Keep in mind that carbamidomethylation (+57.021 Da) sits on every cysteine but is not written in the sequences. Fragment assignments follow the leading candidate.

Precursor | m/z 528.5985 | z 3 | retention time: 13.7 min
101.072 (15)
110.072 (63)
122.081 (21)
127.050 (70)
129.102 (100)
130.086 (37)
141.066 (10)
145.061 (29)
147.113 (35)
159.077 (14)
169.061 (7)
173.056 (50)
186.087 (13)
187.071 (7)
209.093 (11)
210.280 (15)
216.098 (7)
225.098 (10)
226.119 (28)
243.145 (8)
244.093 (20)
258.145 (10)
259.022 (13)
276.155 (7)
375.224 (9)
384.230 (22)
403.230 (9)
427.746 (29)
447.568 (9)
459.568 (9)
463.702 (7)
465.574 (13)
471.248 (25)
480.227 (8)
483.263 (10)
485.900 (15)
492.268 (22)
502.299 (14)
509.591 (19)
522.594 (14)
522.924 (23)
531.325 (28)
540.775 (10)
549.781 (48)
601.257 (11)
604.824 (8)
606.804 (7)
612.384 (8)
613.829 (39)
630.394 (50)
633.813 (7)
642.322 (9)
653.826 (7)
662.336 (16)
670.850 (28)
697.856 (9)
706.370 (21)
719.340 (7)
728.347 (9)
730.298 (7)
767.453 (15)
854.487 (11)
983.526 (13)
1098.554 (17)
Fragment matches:
129.102	y1-H2O
110.072	imm H
630.394	y5
173.056	b2
549.781	y9++
613.829	y10++
130.086	y1-NH3
147.113	y1
427.746	y7++
145.061	a2
670.850	y11++
531.325	y4
471.248	y12+++
522.924	p-NH3+++
492.268	y8++
384.230	y6++
706.370	y12++
244.093	b3
509.591	y13+++
1098.554	y9
662.336	y11-NH3++
767.453	y6
522.594	p-H2O+++
159.077	DA-CO internal
186.087	AN internal
983.526	y8
854.487	y7
601.257	b6
258.145	y2-H2O
483.263	y8-H2O++
540.775	y9-H2O++
225.098	SH internal
697.856	y12-NH3++
375.224	y3
447.568	y11+++
604.824	y10-H2O++
243.145	NK internal
612.384	y5-H2O
730.298	b7
719.340	b13++
187.071	DA internal
276.155	y2
216.098	a3
Interpretation: GDANKDESHVRVEK (confidence 0.99)
Mods: none | Calculated monoisotopic mass: 1582.7699 Da | Precursor error: +2.3 ppm | Matched intensity: 76% | Residues whose order the peaks leave open: none

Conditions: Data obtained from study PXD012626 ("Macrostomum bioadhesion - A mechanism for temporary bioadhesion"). In terms of species, the sample is from Macrostomum lignano. Experimental condition: strain: DV1. For digestion, trypsin was used. Acquired on Q Exactive with HCD.